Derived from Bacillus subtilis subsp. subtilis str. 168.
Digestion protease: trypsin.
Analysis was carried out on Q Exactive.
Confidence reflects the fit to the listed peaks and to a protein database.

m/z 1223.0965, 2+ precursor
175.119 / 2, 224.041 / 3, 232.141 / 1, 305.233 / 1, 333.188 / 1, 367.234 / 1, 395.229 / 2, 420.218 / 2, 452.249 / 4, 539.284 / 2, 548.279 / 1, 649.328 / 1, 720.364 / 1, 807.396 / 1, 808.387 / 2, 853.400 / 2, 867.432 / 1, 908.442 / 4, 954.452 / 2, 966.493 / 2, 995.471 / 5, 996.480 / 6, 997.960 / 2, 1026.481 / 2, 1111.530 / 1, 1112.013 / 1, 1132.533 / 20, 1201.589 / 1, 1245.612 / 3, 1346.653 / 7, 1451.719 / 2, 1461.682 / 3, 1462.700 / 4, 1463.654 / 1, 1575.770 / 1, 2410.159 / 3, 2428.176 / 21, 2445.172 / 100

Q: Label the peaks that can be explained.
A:
y1 +R 175.119
y2 +G 232.141
y3 +T 333.188
y4 +S 420.218
y5 +Q 548.279
y6 +T 649.328
y7 +A 720.364
y8 +S 807.396
y9 +T 908.442
y10 +S 995.471
y11 +H 1132.533
y12 +I 1245.612
y13 +T 1346.653
y14 +D 1461.682
b4 395.229
b5 +G 452.249
b6 +S 539.284
b10-H2O 853.400
b11-H2O 966.493
a4 367.234
precursor 2445.172
y10 13C 996.480

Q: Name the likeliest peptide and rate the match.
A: {"[Gln->pyro-Glu]-QIGLGSSSGTIDTIHSTSATQSTGR": "very high"}

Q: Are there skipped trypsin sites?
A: Zero missed sites.

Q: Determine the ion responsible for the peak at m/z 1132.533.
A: At m/z 1132.533: y11, corresponding to the last 11 residues (HSTSATQSTGR), charge 1+.